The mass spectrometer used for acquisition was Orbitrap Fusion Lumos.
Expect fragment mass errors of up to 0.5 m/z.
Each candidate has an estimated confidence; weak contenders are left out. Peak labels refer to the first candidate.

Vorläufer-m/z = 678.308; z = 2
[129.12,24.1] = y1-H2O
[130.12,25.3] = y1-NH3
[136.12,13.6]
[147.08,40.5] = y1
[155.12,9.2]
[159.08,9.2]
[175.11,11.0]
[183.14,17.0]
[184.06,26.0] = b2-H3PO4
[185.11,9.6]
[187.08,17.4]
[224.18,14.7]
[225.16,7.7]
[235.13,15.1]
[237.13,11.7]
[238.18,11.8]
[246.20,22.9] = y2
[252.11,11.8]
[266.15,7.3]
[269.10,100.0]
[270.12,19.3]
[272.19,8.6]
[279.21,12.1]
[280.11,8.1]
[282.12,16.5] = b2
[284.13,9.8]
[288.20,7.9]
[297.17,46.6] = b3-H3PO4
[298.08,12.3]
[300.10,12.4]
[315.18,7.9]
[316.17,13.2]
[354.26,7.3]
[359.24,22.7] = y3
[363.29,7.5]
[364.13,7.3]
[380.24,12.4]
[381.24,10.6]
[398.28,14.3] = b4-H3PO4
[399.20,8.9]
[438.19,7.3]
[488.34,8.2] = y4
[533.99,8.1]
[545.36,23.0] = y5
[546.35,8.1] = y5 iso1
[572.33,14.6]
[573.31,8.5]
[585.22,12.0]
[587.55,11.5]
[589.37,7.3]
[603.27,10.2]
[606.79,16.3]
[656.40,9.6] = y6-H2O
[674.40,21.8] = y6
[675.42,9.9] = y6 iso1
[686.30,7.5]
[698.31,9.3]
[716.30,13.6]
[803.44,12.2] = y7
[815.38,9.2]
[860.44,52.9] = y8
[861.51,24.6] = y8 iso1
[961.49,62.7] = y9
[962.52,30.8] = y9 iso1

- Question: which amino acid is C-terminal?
  Lysine (K).

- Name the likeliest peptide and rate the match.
  NS[+79.9663]LTGEEGELVK
Chance of being right: 0.98
Alternative assignments: none

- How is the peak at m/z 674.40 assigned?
  Ion: y6. m/z: 674.40. Corresponds to the last 6 residues (EGELVK), charge 1+.

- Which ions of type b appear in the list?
  b2.

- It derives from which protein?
  Sphingosine-1-phosphate phosphatase 1 (Sgpp1, Q9JI99), residues 100 to 111.

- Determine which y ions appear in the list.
  y1, y2, y3, y4, y5, y6, y7, y8 and y9.